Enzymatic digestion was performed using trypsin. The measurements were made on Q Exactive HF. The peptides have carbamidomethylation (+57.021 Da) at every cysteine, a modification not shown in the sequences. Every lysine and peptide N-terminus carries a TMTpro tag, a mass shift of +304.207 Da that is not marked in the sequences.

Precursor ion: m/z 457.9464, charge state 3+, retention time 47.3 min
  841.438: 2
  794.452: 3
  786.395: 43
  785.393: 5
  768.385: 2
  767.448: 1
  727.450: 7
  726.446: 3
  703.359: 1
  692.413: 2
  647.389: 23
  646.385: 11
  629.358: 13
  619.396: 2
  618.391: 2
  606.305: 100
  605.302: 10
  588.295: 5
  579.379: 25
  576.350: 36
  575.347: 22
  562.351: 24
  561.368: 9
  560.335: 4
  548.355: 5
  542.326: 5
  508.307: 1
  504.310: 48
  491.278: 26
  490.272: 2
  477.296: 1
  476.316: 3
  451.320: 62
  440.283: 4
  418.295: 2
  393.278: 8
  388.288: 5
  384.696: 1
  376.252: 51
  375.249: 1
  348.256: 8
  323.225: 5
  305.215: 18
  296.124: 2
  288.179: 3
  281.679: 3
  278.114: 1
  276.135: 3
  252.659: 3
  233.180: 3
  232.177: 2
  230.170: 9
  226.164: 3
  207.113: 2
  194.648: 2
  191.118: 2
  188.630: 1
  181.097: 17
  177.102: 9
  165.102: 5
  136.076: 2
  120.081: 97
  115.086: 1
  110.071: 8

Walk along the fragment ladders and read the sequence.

Charge 3+ and m/z 457.9464 put the neutral mass of the precursor at 1370.817 Da.

y-ion ladder, read starting at the C-terminus, from H2O plus a proton (19.018):
y1 451.320: +432.302 = K(+304.21)
y2 579.379: +128.059 = Q
y3 726.446: +147.067 = F
Mass difference, last y ion to MH+: 645.38 = an unread stretch

b-ion ladder, read starting at the N-terminus, from a single proton (1.007):
b1 376.252: +375.245 = A with the terminal +304.21
b2 504.310: +128.058 = Q
b3 575.347: +71.037 = A
b4 646.385: +71.038 = A
MH+ less water exceeds the last b ion by 707.43, corresponding to an unread stretch

For the matched peptide, AQAAFQK, the calculated mass is 1370.817 Da.

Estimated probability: 0.99
Fragment ions: y1 = 451.320, y1^2 = 226.164, y2 = 579.379, y3 = 726.446, b1 = 376.252, b2 = 504.310, b3 = 575.347, b4 = 646.385, y2-18 = 561.368, y2-17 = 562.351, y2-17^2 = 281.679, b4-17 = 629.358, a1 = 348.256, a2 = 476.316, a4 = 618.391, FQ internal = 276.135, Imm-F = 120.081, whole tag = 305.215